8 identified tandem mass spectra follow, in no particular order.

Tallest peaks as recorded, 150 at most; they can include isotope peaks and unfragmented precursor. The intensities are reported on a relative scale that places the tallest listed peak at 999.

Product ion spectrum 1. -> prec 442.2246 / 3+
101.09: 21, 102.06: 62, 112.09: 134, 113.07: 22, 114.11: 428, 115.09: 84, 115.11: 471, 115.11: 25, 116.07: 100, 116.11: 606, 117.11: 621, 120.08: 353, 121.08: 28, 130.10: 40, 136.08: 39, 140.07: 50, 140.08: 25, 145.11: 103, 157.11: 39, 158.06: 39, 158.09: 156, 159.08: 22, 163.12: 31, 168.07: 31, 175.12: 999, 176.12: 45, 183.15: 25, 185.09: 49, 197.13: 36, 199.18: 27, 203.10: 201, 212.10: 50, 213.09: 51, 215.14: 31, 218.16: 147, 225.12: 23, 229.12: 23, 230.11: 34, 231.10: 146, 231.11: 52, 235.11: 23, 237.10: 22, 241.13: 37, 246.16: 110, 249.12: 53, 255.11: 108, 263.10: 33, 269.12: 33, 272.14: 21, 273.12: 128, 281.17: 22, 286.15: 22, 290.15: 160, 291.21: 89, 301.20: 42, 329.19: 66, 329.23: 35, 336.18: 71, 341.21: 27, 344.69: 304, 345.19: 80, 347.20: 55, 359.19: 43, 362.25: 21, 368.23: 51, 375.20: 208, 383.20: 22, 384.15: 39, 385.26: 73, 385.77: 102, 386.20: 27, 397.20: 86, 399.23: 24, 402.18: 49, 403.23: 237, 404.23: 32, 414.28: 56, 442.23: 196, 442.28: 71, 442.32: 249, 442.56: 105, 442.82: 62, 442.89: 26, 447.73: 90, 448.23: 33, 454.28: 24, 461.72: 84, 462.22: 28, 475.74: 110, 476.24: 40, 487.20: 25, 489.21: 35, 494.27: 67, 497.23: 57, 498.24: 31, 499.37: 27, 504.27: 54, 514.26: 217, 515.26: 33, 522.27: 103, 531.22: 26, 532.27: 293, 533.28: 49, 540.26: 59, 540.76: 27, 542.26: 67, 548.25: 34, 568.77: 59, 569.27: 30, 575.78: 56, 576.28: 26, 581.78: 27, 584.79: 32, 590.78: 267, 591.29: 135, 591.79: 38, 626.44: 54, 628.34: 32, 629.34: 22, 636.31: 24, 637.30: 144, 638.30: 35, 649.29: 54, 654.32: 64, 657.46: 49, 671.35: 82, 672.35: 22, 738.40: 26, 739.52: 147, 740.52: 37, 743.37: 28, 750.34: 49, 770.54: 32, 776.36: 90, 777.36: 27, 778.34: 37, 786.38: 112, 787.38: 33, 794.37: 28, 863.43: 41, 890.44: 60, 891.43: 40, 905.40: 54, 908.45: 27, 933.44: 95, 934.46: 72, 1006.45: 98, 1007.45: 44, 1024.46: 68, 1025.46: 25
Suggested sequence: [iTRAQ4plex]-TEFDRELDR
Reliability: almost certain, 99%
Molecular formula: C53[13C]3H89N16[15N]O20
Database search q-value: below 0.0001
Measured neutral mass: 1323.652 Da
Ions assigned: 102.06: immonium E, 112.09: immonium R-17, 114.11: reporter ion, 115.11: reporter ion, 115.11: reporter ion, 116.11: reporter ion, 117.11: reporter ion, 120.08: immonium F, 121.08: immonium F isotope, 145.11: intact tag, 157.11: y(1)-18, 158.09: y(1)-17, 175.12: y(1), 176.12: y(1) isotope, 218.16: a(1), 229.12: internal LD, 235.11: internal FD-28, 246.16: b(1), 263.10: internal FD, 272.14: y(2)-18, 273.12: y(2)-17, 286.15: internal RE, 290.15: y(2), 336.18: y(5)-17^2, 344.69: y(5)^2, 345.19: y(5)^2 isotope, 347.20: a(2), 375.20: b(2), 386.20: y(3)-17, 397.20: b(5)^2, 399.23: internal REL, 403.23: y(3), 404.23: y(3) isotope, 442.23: parent^3, 442.56: parent^3 isotope, 442.89: parent^3 2nd isotope, 461.72: b(6)^2, 462.22: b(6)^2 isotope, 475.74: y(7)^2, 476.24: y(7)^2 isotope, 494.27: a(3), 514.26: y(4)-18, 515.26: y(4)-18 isotope, 522.27: b(3), 532.27: y(4), 533.28: y(4) isotope, 540.26: y(8)^2, 540.76: y(8)^2 isotope, 548.25: internal EFDR, 575.78: b(8)^2, 576.28: b(8)^2 isotope, 637.30: b(4), 638.30: b(4) isotope, 671.35: y(5)-17, 672.35: y(5)-17 isotope, 776.36: b(5)-17, 777.36: b(5)-17 isotope, 786.38: y(6)-17, 787.38: y(6)-17 isotope, 933.44: y(7)-17

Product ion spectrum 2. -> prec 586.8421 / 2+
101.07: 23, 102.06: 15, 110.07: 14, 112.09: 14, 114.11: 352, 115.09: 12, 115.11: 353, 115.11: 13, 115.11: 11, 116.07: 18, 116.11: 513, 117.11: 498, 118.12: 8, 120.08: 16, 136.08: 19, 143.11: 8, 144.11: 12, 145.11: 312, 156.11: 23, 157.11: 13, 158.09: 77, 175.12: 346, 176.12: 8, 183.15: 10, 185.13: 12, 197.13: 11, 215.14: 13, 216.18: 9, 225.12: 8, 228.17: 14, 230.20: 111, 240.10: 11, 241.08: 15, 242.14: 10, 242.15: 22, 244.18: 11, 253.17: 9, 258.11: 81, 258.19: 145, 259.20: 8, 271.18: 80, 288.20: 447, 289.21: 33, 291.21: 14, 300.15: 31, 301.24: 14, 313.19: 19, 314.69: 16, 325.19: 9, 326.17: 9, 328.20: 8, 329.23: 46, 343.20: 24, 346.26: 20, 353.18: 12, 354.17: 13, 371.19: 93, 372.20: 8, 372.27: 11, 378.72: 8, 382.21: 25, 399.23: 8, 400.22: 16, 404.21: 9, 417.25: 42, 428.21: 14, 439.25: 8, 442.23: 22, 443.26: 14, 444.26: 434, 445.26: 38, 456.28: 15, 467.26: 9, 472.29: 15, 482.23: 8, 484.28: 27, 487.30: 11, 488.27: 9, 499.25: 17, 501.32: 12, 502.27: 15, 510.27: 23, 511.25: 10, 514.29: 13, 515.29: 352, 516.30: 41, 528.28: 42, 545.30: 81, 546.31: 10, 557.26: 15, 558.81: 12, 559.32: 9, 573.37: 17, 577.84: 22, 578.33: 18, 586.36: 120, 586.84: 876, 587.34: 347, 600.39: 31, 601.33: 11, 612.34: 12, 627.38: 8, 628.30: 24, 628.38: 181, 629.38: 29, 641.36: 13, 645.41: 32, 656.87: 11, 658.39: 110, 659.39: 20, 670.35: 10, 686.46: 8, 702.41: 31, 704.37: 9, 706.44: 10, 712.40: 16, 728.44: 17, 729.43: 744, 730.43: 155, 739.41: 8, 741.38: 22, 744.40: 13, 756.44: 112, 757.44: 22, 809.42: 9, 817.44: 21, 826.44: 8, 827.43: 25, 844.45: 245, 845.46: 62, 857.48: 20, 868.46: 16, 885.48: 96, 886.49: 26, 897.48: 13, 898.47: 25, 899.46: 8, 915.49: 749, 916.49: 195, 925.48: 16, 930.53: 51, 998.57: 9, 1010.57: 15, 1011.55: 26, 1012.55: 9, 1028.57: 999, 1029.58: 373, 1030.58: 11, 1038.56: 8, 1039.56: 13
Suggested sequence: [iTRAQ4plex]-LADALQELR
Reliability: almost certain, 99%
Molecular formula: C48[13C]3H89N14[15N]O16
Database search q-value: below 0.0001
Measured neutral mass: 1171.670 Da
Ions assigned: 101.07: immonium Q, 102.06: immonium E, 112.09: immonium R-17, 114.11: reporter ion, 115.11: reporter ion, 115.11: reporter ion, 115.11: reporter ion, 116.11: reporter ion, 117.11: reporter ion, 118.12: reporter ion isotope, 145.11: intact tag, 157.11: y(1)-18, 158.09: y(1)-17, 175.12: y(1), 176.12: y(1) isotope, 185.13: internal AL, 230.20: a(1), 240.10: internal QE-18, 242.15: internal LQ, 258.11: internal QE, 258.19: b(1), 259.20: b(1) isotope, 271.18: y(2)-17, 288.20: y(2), 289.21: y(2) isotope, 300.15: internal DAL, 301.24: a(2), 313.19: internal ALQ, 329.23: b(2), 353.18: internal LQE-18, 371.19: internal LQE, 372.20: internal LQE isotope, 399.23: y(3)-18, 400.22: y(3)-17, 417.25: y(3), 428.21: internal DALQ, 442.23: internal ALQE, 444.26: b(3), 445.26: b(3) isotope, 484.28: internal LQEL, 487.30: a(4), 515.29: b(4), 516.30: b(4) isotope, 528.28: y(4)-17, 545.30: y(4), 546.31: y(4) isotope, 577.84: parent-18^2, 586.84: parent^2, 587.34: parent^2 isotope, 600.39: a(5), 628.38: b(5), 629.38: b(5) isotope, 641.36: y(5)-17, 658.39: y(5), 659.39: y(5) isotope, 712.40: y(6)-17, 728.44: a(6), 729.43: y(6), 730.43: y(6) isotope, 739.41: b(6)-17, 756.44: b(6), 757.44: b(6) isotope, 826.44: y(7)-18, 827.43: y(7)-17, 844.45: y(7), 845.46: y(7) isotope, 857.48: a(7), 868.46: b(7)-17, 885.48: b(7), 886.49: b(7) isotope, 897.48: y(8)-18, 898.47: y(8)-17, 899.46: y(8)-17 isotope, 915.49: y(8), 916.49: y(8) isotope, 998.57: b(8)

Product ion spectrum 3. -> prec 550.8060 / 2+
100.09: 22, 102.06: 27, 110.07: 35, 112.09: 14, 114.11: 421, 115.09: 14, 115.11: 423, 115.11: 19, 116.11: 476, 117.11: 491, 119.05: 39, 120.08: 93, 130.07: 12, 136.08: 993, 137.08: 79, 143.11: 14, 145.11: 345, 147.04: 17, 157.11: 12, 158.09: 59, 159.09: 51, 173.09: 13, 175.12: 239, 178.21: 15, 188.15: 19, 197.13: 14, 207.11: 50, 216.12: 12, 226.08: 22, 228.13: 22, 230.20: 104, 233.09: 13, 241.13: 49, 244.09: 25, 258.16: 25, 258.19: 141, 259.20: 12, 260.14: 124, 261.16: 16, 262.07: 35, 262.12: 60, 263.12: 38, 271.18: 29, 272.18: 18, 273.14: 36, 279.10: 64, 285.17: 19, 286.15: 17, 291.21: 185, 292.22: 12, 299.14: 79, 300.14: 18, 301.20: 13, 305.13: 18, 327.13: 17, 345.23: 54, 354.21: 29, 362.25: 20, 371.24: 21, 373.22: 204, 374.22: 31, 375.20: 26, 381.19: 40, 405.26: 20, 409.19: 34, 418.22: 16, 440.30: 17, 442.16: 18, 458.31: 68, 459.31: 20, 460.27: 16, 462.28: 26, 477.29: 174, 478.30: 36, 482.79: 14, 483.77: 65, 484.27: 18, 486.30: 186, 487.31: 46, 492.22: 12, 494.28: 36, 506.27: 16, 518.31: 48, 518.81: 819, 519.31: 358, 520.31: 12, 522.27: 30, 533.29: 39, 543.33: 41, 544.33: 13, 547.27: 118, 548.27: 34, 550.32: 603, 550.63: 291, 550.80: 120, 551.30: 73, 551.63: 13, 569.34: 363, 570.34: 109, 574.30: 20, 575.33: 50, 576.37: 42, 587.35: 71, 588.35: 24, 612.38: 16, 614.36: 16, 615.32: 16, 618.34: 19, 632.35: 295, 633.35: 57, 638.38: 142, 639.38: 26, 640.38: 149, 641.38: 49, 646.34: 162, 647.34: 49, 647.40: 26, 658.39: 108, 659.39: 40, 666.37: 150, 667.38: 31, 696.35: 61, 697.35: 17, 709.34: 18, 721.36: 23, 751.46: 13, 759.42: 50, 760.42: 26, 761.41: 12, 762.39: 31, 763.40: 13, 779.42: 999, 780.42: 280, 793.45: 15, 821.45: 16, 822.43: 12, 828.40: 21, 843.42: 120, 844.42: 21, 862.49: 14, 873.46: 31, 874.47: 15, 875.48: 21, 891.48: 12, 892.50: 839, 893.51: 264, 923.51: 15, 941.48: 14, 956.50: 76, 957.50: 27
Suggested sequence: [iTRAQ4plex]-IFGGFLM[Oxidation]R
Reliability: highly likely, 90%
Molecular formula: C49[13C]3H81N12[15N]O11S
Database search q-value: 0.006
Measured neutral mass: 1099.597 Da
Ions assigned: 112.09: immonium R-17, 114.11: reporter ion, 115.11: reporter ion, 115.11: reporter ion, 116.11: reporter ion, 117.11: reporter ion, 120.08: immonium F, 145.11: intact tag, 157.11: y(1)-18, 158.09: y(1)-17, 175.12: y(1), 230.20: a(1), 258.16: y(2)-64, 258.19: b(1), 259.20: b(1) isotope, 305.13: y(2)-17, 371.24: y(3)-64, 405.26: b(2), 462.28: b(3), 518.31: y(4)-64, 518.81: parent-64^2, 519.31: parent-64^2 isotope, 550.80: parent^2, 551.30: parent^2 isotope, 575.33: y(5)-64, 632.35: y(6)-64, 633.35: y(6)-64 isotope, 638.38: a(5), 639.38: a(5) isotope, 666.37: b(5), 667.38: b(5) isotope, 696.35: y(6), 697.35: y(6) isotope, 779.42: y(7)-64, 780.42: y(7)-64 isotope, 843.42: y(7), 844.42: y(7) isotope, 862.49: b(7)-64

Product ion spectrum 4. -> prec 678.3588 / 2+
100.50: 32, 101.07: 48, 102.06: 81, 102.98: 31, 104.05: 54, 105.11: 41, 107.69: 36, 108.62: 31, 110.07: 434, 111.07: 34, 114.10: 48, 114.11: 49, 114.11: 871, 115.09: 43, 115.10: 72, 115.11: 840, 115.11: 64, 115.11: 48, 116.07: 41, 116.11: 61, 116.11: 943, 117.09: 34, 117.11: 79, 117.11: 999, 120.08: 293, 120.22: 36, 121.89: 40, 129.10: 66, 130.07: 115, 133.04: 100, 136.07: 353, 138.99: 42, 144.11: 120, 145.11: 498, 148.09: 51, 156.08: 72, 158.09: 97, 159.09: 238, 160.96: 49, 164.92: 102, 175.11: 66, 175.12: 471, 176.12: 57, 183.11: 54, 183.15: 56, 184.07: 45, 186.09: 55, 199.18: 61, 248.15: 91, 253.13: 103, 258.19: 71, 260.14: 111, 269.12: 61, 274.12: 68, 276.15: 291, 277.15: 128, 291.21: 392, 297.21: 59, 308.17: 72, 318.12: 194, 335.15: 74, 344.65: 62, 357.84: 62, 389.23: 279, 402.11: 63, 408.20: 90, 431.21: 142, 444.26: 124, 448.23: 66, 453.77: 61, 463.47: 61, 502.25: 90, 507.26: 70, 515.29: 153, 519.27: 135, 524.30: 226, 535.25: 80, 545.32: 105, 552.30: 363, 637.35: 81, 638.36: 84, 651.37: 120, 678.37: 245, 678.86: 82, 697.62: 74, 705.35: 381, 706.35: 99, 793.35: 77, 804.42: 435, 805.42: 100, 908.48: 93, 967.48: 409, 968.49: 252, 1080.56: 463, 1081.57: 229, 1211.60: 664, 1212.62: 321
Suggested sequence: [iTRAQ4plex]-MLYVWALC[Carbamidomethyl]R
Reliability: almost certain, 99%
Molecular formula: C60[13C]3H98N15[15N]O13S2
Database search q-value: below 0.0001
Measured neutral mass: 1354.703 Da
Ions assigned: 104.05: immonium M, 114.11: reporter ion, 114.11: reporter ion, 115.10: reporter ion, 115.11: reporter ion, 115.11: reporter ion, 115.11: reporter ion, 116.11: reporter ion, 116.11: reporter ion, 117.11: reporter ion, 117.11: reporter ion, 133.04: immonium C(cam), 136.07: immonium Y, 145.11: intact tag, 158.09: y(1)-17, 159.09: immonium W, 175.12: y(1), 176.12: y(1) isotope, 248.15: a(1), 260.14: y(4)^2, 274.12: internal LC[Carbamidomethyl], 276.15: b(1), 277.15: internal LY, 318.12: y(2)-17, 335.15: y(2), 389.23: b(2), 431.21: y(3)-17, 448.23: y(3), 502.25: y(4)-17, 519.27: y(4), 524.30: a(3), 552.30: b(3), 651.37: b(4), 705.35: y(5), 706.35: y(5) isotope, 804.42: y(6), 805.42: y(6) isotope, 908.48: b(6), 967.48: y(7), 968.49: y(7) isotope, 1080.56: y(8), 1081.57: y(8) isotope

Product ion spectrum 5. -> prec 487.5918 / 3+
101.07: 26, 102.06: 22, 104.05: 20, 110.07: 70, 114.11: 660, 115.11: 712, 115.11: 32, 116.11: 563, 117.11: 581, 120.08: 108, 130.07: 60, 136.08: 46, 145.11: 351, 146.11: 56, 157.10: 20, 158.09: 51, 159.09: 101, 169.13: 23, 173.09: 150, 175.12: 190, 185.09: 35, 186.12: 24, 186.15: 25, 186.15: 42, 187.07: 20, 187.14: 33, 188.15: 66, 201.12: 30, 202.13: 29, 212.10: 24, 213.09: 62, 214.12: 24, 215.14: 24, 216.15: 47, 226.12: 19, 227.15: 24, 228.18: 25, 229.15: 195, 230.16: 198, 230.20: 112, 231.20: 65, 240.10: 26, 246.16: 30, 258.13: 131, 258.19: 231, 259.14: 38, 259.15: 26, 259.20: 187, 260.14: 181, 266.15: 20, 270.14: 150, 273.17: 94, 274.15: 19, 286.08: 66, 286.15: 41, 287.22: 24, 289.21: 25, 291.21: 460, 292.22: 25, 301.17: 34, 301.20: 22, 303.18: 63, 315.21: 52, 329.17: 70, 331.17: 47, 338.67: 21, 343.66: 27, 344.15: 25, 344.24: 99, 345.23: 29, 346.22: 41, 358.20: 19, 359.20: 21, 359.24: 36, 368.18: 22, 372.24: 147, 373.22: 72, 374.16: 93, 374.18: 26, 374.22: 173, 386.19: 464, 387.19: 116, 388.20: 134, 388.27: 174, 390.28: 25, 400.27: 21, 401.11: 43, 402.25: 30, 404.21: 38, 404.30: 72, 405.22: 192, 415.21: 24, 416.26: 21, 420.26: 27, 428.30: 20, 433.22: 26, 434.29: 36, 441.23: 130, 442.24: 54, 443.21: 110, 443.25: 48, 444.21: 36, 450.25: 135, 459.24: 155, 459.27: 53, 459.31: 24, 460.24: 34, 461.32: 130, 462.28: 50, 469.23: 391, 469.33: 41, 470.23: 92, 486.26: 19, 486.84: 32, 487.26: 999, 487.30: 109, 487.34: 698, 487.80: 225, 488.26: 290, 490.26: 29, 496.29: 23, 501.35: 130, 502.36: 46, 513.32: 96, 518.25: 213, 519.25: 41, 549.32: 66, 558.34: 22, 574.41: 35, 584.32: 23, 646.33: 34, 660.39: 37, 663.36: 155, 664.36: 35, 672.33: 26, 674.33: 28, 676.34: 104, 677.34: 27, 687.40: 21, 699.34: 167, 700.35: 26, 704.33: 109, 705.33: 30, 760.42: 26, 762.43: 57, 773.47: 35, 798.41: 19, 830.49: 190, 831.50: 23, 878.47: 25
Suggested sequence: [iTRAQ4plex]-DLNPDVNVFQR
Reliability: almost certain, 99%
Molecular formula: C61[13C]3H101N18[15N]O20
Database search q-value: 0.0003
Measured neutral mass: 1459.754 Da
Ions assigned: 101.07: immonium Q, 114.11: reporter ion, 115.11: reporter ion, 115.11: reporter ion, 116.11: reporter ion, 117.11: reporter ion, 120.08: immonium F, 145.11: intact tag, 146.11: intact tag isotope, 158.09: y(1)-17, 175.12: y(1), 260.14: b(1), 286.15: y(2)-17, 303.18: y(2), 345.23: a(2), 373.22: b(2), 433.22: y(3)-17, 450.25: y(3), 459.27: a(3), 549.32: y(4), 584.32: b(4), 646.33: y(5)-17, 663.36: y(5), 664.36: y(5) isotope, 699.34: b(5), 700.35: b(5) isotope, 762.43: y(6), 798.41: b(6)

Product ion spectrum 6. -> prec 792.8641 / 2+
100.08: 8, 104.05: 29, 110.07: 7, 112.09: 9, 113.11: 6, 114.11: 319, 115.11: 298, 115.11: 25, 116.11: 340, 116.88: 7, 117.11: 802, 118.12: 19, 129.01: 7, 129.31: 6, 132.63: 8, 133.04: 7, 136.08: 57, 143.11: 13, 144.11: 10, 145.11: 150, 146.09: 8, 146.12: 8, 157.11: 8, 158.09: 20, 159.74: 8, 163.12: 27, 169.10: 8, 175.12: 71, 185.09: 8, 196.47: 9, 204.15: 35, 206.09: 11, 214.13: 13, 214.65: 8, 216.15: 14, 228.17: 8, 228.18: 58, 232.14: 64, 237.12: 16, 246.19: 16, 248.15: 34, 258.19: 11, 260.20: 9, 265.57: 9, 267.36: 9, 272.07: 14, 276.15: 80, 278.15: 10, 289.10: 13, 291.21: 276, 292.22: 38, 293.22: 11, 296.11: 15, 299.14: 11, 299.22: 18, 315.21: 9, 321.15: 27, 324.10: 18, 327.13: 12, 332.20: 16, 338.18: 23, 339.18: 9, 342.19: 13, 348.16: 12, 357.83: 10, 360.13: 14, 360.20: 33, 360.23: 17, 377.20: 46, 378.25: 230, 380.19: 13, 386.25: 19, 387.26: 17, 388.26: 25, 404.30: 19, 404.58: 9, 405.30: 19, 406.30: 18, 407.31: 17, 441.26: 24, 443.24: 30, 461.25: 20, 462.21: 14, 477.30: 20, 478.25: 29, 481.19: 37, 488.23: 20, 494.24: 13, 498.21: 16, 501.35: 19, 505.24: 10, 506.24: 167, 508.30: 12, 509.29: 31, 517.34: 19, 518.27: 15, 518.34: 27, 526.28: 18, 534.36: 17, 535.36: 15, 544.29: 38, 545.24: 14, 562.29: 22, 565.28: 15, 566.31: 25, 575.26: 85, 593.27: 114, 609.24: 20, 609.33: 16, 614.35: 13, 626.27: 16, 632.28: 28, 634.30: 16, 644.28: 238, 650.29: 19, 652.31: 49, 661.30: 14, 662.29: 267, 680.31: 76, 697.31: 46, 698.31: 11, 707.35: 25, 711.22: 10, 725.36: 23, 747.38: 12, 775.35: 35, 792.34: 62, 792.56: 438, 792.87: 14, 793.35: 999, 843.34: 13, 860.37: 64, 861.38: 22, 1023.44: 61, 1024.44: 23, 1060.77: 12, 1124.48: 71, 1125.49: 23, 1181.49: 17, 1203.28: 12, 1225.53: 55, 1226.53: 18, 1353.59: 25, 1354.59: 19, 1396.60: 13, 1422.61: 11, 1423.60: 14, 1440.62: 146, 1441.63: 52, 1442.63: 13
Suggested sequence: [iTRAQ4plex]-SQTTYYAQC[Carbamidomethyl]YR
Reliability: almost certain, 99%
Molecular formula: C66[13C]3H101N18[15N]O22S
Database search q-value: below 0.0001
Measured neutral mass: 1583.714 Da
Ions assigned: 112.09: immonium R-17, 114.11: reporter ion, 115.11: reporter ion, 115.11: reporter ion, 116.11: reporter ion, 117.11: reporter ion, 118.12: reporter ion isotope, 133.04: immonium C(cam), 136.08: immonium Y, 145.11: intact tag, 157.11: y(1)-18, 158.09: y(1)-17, 175.12: y(1), 204.15: a(1), 232.14: b(1), 321.15: y(2)-17, 332.20: a(2), 338.18: y(2), 339.18: y(2) isotope, 342.19: b(2)-18, 360.13: internal AQC[Carbamidomethyl], 360.20: b(2), 443.24: b(3)-18, 461.25: b(3), 481.19: y(3)-17, 498.21: y(3), 544.29: b(4)-18, 562.29: b(4), 609.24: y(4)-17, 626.27: y(4), 697.31: y(5), 698.31: y(5) isotope, 707.35: b(5)-18, 725.36: b(5), 792.87: parent^2, 843.34: y(6)-17, 860.37: y(6), 861.38: y(6) isotope, 1023.44: y(7), 1024.44: y(7) isotope, 1124.48: y(8), 1125.49: y(8) isotope, 1225.53: y(9), 1226.53: y(9) isotope, 1353.59: y(10), 1354.59: y(10) isotope

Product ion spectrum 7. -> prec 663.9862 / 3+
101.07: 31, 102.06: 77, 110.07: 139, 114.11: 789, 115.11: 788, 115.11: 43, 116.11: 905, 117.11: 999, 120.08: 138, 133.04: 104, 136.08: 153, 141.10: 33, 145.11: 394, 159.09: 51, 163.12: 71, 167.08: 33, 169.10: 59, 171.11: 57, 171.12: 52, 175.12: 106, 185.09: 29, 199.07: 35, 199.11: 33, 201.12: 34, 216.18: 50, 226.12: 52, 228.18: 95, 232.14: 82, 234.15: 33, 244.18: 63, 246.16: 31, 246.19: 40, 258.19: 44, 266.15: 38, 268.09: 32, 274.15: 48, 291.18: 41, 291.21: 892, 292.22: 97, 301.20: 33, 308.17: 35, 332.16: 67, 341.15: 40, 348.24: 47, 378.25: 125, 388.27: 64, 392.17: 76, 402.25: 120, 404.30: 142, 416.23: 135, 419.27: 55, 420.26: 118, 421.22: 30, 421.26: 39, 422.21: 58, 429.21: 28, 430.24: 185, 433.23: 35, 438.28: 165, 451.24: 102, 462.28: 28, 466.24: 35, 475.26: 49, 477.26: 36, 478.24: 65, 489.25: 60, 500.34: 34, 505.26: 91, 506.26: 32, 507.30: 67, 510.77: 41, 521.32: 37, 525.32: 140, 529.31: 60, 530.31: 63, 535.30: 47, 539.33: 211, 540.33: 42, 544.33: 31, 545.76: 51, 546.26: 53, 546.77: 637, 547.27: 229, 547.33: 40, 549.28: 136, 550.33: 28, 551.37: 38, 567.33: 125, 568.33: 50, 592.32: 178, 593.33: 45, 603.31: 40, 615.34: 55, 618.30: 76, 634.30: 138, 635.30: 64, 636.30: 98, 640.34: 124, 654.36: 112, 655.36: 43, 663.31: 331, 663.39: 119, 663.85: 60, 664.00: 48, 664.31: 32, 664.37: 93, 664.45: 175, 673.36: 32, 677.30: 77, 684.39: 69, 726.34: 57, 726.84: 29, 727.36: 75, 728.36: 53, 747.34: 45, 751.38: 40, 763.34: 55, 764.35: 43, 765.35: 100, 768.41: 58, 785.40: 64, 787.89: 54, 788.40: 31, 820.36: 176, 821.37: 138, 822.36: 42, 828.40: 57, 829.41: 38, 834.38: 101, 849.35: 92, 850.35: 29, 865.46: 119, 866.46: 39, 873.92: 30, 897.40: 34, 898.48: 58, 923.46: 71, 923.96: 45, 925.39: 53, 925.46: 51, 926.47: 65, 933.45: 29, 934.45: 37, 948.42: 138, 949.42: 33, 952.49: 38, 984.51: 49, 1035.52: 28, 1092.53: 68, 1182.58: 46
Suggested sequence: [iTRAQ4plex]-EFGASEC[Carbamidomethyl]ISPQDFSK[iTRAQ4plex]
Reliability: almost certain, 99%
Molecular formula: C81[13C]6H132N20[15N]2O29S
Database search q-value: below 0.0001
Measured neutral mass: 1988.937 Da
Ions assigned: 101.07: immonium Q, 102.06: immonium E, 114.11: reporter ion, 115.11: reporter ion, 115.11: reporter ion, 116.11: reporter ion, 117.11: reporter ion, 120.08: immonium F, 133.04: immonium C(cam), 145.11: intact tag, 246.16: a(1), 274.15: b(1), 291.21: y(1), 292.22: y(1) isotope, 341.15: internal PQD, 378.25: y(2), 421.22: b(2), 433.23: y(6)^2, 478.24: b(3), 507.30: y(3)-18, 525.32: y(3), 549.28: b(4), 618.30: b(5)-18, 636.30: b(5), 640.34: y(4), 747.34: b(6)-18, 751.38: y(5)-17, 765.35: b(6), 768.41: y(5), 865.46: y(6), 866.46: y(6) isotope, 897.40: a(7), 925.39: b(7), 952.49: y(7)

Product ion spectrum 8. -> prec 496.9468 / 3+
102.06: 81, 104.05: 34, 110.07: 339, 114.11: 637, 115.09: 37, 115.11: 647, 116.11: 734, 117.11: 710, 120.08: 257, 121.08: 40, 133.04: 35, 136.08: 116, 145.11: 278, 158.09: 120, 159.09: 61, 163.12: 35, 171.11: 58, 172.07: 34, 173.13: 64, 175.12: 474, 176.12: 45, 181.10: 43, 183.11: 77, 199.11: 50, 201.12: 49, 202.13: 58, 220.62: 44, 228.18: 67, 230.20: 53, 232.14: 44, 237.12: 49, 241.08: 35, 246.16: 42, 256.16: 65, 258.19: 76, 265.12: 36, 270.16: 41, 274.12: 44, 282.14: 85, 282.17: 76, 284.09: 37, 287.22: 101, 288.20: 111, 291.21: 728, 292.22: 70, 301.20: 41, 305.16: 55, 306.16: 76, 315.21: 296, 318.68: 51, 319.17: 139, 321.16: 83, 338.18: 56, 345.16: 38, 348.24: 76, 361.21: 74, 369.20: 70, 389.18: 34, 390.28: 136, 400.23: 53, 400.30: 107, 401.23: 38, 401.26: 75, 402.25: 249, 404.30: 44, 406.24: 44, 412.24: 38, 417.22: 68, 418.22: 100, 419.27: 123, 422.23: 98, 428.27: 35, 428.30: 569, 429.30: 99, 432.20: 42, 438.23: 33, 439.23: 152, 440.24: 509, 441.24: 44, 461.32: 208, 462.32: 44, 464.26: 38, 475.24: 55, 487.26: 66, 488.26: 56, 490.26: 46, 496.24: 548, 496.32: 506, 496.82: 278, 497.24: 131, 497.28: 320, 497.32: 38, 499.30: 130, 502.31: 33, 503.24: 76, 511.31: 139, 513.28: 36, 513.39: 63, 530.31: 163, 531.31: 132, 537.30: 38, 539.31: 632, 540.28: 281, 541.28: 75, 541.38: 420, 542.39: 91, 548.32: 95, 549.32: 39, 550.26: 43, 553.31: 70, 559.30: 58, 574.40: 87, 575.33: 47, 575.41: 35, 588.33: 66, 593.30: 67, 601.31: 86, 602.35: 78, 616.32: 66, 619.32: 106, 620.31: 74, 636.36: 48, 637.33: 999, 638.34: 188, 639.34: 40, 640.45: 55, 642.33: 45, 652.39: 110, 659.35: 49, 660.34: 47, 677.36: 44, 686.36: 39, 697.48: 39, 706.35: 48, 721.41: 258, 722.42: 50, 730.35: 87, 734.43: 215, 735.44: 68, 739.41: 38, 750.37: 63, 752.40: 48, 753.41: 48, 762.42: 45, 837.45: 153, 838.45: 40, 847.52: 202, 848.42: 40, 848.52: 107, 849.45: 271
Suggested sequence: [iTRAQ4plex]-HSAVISLPTTYR
Reliability: almost certain, 99%
Molecular formula: C64[13C]3H109N18[15N]O19
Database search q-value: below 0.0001
Measured neutral mass: 1487.819 Da
Ions assigned: 110.07: immonium H, 114.11: reporter ion, 115.11: reporter ion, 116.11: reporter ion, 117.11: reporter ion, 136.08: immonium Y, 145.11: intact tag, 158.09: y(1)-17, 175.12: y(1), 176.12: y(1) isotope, 220.62: b(3)^2, 270.16: b(4)^2, 282.17: b(1), 319.17: y(5)^2, 321.16: y(2)-17, 338.18: y(2), 361.21: b(6)-18^2, 369.20: b(2), 412.24: a(3), 422.23: b(3)-18, 439.23: y(3), 440.24: b(3), 441.24: b(3) isotope, 511.31: a(4), 539.31: b(4), 540.28: y(4), 541.28: y(4) isotope, 619.32: y(5)-18, 620.31: y(5)-17, 637.33: y(5), 638.34: y(5) isotope, 639.34: y(5) 2nd isotope, 652.39: b(5), 721.41: b(6)-18, 722.42: b(6)-18 isotope, 837.45: y(7), 838.45: y(7) isotope

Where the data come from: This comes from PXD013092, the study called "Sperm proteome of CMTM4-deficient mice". organism=Mus musculus. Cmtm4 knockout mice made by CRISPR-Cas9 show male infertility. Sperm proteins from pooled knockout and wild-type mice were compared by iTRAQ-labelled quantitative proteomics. Conditions of this sample: material: sperm; itraq mix: Cmtm4 knockout and wild type. For digestion, trypsin was used. Mass spectrometer used: Q Exactive.